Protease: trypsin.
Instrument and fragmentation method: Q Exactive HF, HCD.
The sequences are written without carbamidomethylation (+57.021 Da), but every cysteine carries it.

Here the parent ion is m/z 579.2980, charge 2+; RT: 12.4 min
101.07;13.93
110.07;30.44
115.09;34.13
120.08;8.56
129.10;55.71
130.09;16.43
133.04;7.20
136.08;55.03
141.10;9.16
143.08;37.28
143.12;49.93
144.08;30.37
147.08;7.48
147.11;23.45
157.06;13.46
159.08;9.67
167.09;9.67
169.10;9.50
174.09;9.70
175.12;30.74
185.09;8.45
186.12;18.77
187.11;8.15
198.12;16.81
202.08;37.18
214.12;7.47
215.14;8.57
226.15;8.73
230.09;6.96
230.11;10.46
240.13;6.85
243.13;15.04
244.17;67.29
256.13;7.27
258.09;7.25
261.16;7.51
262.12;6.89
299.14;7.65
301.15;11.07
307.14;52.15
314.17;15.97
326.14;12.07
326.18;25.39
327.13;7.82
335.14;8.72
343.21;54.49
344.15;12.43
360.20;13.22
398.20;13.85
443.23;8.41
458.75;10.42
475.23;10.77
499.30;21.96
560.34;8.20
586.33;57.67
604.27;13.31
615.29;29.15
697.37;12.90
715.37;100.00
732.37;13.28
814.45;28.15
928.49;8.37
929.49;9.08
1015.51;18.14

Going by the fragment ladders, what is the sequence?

The 2+ precursor at m/z 579.2980 corresponds to a neutral mass of 1156.581 Da.

y series | from C-terminus | start H2O + H+ (19.018):
y1 175.12: +156.10 = R
y3 343.21: +168.09 = possibly A + P (order not shown)
y 499.30: +156.09 = possibly R, or G + V (order not shown)
y 586.33: +87.03 = S
y 715.37: +129.04 = E
y 814.45: +99.08 = V
y 928.49: +114.04 = N
y 1015.51: +87.02 = S
Whole peptide (MH+) minus the last y ion: 142.08 = a gap consistent with A + A

b series | from N-terminus | start H+ (1.007):
b2 143.08: +142.07 = a gap consistent with A + A
b3 230.11: +87.03 = S
b4 344.15: +114.04 = N
b5 443.23: +99.08 = V

Together the steps give [142.07]SNVES[156.09][168.09]R, with each open stretch written as its mass.

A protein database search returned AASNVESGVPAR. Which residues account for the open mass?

AA accounts for the 142.07 gap (calc. 142.074).
GV accounts for the 156.09 gap (calc. 156.090).
PA accounts for the 168.09 gap (calc. 168.090).
Whole peptide: calculated 1156.584 Da, measured 1156.581.

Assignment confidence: confident, 99%
Peak identities: 175.12 [y1], 343.21 [y3], 499.30 [y5], 586.33 [y6], 715.37 [y7], 814.45 [y8], 928.49 [y9], 1015.51 [y10], 143.08 [b2], 230.11 [b3], 344.15 [b4], 443.23 [b5], 326.18 [y3-NH3], 697.37 [y7-H2O], 326.14 [b4-H2O], 327.13 [b4-NH3], 115.09 [a2], 301.15 [internal SNV], 929.49 [y9 isotope]